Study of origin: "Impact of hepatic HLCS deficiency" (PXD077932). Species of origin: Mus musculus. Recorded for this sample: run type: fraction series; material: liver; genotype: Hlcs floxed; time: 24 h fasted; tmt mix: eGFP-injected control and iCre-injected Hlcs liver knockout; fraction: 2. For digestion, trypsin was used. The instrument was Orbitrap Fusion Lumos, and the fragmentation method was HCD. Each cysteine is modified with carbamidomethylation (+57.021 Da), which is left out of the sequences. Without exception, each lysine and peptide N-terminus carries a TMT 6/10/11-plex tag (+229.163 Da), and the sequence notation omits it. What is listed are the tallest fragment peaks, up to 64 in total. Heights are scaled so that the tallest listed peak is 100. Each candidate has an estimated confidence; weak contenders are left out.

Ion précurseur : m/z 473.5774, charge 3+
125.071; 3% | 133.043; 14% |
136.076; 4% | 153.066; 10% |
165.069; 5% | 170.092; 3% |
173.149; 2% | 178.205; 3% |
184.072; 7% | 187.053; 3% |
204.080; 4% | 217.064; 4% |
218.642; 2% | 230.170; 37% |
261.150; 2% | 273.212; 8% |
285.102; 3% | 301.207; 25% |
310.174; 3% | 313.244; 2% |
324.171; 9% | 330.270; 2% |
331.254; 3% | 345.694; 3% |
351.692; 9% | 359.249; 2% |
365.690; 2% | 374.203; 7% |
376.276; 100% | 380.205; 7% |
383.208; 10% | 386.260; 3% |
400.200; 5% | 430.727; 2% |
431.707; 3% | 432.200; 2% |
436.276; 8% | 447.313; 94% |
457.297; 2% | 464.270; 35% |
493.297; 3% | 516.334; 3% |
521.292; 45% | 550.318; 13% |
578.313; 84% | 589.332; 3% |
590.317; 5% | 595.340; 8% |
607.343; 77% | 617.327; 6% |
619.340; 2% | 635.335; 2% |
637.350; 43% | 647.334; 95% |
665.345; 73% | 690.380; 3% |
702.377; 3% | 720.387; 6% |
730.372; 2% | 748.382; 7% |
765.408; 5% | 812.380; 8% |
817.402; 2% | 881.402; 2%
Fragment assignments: y1 (376.276), y2 (447.313), y3 (607.343), b1 (301.207), b2 (464.270), b3 (521.292), b4 (578.313), b5 (665.345), b6 (812.380), y1-NH3 (359.249), y3-H2O (589.332), y3-NH3 (590.317), y4-CH4SO (690.380), y6-NH3 (881.402), b5-H2O (647.334), b6-CH4SO (748.382), a1 (273.212), a2 (436.276), a3 (493.297), a4 (550.318), a5 (637.350), C(cam) immonium (133.043), Y immonium (136.076), tag ion (230.170)
Likeliest peptide: AYGGSM(ox)CAK
Estimated confidence: 0.99
Mods: oxidation on M6
Molecular formula: C54[13C]8H101N13[15N]2O18S2
Precursor error: +0.3 ppm
Explained intensity: 83%
Bond coverage: 8 of 8
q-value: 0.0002
Taxon: Mus musculus